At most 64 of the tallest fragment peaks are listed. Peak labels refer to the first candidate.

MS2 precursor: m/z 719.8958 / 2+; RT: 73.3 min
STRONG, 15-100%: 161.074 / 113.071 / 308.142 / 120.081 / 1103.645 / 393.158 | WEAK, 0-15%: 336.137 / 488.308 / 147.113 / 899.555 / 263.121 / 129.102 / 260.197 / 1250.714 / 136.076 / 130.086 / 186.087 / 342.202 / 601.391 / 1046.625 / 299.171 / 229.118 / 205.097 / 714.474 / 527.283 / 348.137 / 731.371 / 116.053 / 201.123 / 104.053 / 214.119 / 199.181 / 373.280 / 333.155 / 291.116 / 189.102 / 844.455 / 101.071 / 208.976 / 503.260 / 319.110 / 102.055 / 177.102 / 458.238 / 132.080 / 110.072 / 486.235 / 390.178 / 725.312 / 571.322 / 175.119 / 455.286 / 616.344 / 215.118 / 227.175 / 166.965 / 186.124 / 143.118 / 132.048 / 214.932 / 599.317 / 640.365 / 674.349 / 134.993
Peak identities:
- 161.074: a1+
- 308.142: a2+
- 120.081: Imm-F
- 1103.645: y10+
- 393.158: b3+
- 336.137: b2+
- 488.308: y4+
- 147.113: y1+
- 899.555: y8+
- 129.102: y1-H2O+
- 260.197: y2+
- 1250.714: y11+
- 130.086: y1-NH3+
- 186.087: int GQ
- 342.202: int LID
- 601.391: y5+
- 1046.625: y9+
- 299.171: int GQL
- 229.118: int ID
- 205.097: int FG
- 714.474: y6+
- 201.123: int ID-CO
- 104.053: Imm-M
- 199.181: int LI-CO
- 373.280: y3+
- 333.155: int FGQ
- 101.071: Imm-Q
- 177.102: int FG-CO
- 390.178: int GFGQ
- 725.312: b6+
- 455.286: int LIDI
- 227.175: int LI
What it could be:
* (+57.02)-MFGFGQLIDILK - 0.80
* M(+57.02)FGFGQLIDILK - 0.10
Source protein: Phosphate acetyltransferase (pta, C7GFE6); Observed mass: 1437.777 Da

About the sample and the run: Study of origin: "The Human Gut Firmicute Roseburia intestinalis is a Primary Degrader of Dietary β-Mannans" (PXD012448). The sample comes from Roseburia intestinalis L1-82. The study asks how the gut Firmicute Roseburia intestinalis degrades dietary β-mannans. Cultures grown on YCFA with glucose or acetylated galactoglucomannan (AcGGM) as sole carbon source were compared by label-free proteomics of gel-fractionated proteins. The sample: strain: L1-82; genome: PRJNA30005; medium: YCFA with 0.5% glucose; time: mid-exponential phase. The proteins had been digested by trypsin. Fragment spectra were generated by HCD and measured on Q Exactive.